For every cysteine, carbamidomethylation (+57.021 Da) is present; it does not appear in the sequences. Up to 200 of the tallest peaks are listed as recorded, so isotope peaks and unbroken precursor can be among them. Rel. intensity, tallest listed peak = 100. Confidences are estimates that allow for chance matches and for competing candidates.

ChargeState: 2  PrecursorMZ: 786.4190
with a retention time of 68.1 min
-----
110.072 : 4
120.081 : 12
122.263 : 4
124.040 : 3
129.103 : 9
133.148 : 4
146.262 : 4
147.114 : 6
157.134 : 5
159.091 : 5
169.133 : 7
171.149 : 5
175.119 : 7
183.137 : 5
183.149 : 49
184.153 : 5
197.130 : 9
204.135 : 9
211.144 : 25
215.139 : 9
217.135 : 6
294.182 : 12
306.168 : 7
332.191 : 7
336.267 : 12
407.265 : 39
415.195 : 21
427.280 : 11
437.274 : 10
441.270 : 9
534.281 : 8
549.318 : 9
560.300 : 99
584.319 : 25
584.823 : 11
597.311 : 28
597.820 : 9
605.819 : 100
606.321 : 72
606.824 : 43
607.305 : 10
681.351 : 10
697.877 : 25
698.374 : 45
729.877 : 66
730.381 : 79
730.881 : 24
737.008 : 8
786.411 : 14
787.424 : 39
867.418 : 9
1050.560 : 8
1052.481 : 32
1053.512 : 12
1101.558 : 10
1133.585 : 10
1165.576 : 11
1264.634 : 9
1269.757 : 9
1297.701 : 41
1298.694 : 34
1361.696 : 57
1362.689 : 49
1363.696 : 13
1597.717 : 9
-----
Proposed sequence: LPPVLANLM(ox)GSMGAGK - 0.70 / LPPVLANLMGSM(ox)GAGK - 0.30
Protein match: Serine/threonine-protein phosphatase 1 regulatory subunit 10 (PPP1R10, Q96QC0) | Residues: 554-569 | Taxon: Homo sapiens | Measured neutral mass: 1570.823 Da
Ions assigned for the first candidate: 129.10 is y1-H2O, 147.11 is y1, 183.15 is a2, 184.15 is a2+i, 204.14 is y2, 211.14 is b2, 294.18 is PPV internal, 332.19 is y4, 407.27 is b4, 681.35 is y14²⁺, 697.88 is y15-CH4SO²⁺, 729.88 is y15²⁺, 730.38 is y15²⁺+i, 730.88 is y15²⁺+2i, 867.42 is y9, 1052.48 is y11, 1165.58 is y12, 1264.63 is y13, 1297.70 is y14-CH4SO, 1298.69 is y14-CH4SO+i, 1361.70 is y14, 1362.69 is y14+i, 1363.70 is y14+2i

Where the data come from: The sample was obtained from Homo sapiens. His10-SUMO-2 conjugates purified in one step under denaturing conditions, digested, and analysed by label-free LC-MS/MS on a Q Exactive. Sample details: strain: U2OS; extract: His10-SUMO-2 conjugate purification (denaturing). Cleavage enzyme: trypsin. How were the ions fragmented? By HCD.